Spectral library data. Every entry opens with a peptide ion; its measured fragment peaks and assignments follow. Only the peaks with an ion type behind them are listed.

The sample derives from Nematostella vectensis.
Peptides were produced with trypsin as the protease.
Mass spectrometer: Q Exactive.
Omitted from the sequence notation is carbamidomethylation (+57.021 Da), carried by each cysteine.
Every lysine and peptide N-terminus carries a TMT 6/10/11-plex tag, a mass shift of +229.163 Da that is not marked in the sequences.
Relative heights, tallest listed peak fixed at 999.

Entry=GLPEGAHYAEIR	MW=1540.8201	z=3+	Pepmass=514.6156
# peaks
110.071|999 imm. H
112.087|20 imm. R-NH3
136.075|40 imm. Y
158.092|47 y1-NH3+
175.119|176 y1+
181.108|22 int. AH-CO
199.107|13 int. PE-CO
201.086|16 int. AE
207.112|14 int. YA-CO
209.103|26 int. AH
227.102|20 int. PE
230.170|44 intact tag
235.107|25 int. YA
266.124|23 int. GAH
271.176|54 y2-NH3+
273.134|49 int. HY-CO
284.123|20 int. PEG
287.191|53 b1+
288.202|293 y2+
301.129|44 int. HY
364.149|35 int. YAE
372.280|74 a2+
400.275|328 b2+
417.245|25 y3+
488.282|192 y4+
497.327|50 b3+
501.210|18 int. HYAE
598.374|28 a4+
626.370|85 b4+
634.318|19 y5-NH3+
651.345|390 y5+
655.396|13 a5+
683.391|228 b5+
726.433|154 a6+
736.418|12 b6-H2O+
754.428|266 b6+
788.403|213 y6+
859.438|21 y7+
863.492|67 a7+
873.479|16 b7-H2O+
891.487|108 b7+
916.461|57 y8+
1045.502|14 y9+
1054.548|25 b8+
1125.587|26 b9+
1142.559|56 y10+
1254.626|25 b10+
Posterior probability: 0.99

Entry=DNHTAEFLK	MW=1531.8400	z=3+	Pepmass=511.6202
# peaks
102.055|64 imm. E
110.071|839 imm. H
120.081|312 imm. F
145.097|111 int. TA-CO
173.091|154 int. TA
201.086|71 int. AE
230.169|396 intact tag
252.108|52 int. NH
302.133|47 int. TAE
345.196|281 b1+
376.274|983 y1+
431.243|106 a2+
459.238|645 b2+
489.358|711 y2+
568.302|891 a3+
579.270|137 b3-NH3+
596.296|999 b3+
636.426|582 y3+
669.349|230 a4+
679.333|951 b4-H2O+
697.344|617 b4+
747.458|120 y4-H2O+
750.371|324 b5-H2O+
765.467|364 y4+
768.381|228 b5+
836.504|334 y5+
869.429|91 a6+
879.412|232 b6-H2O+
897.423|423 b6+
937.551|71 y6+
1026.481|48 b7-H2O+
1044.488|45 b7+
Posterior probability: 0.99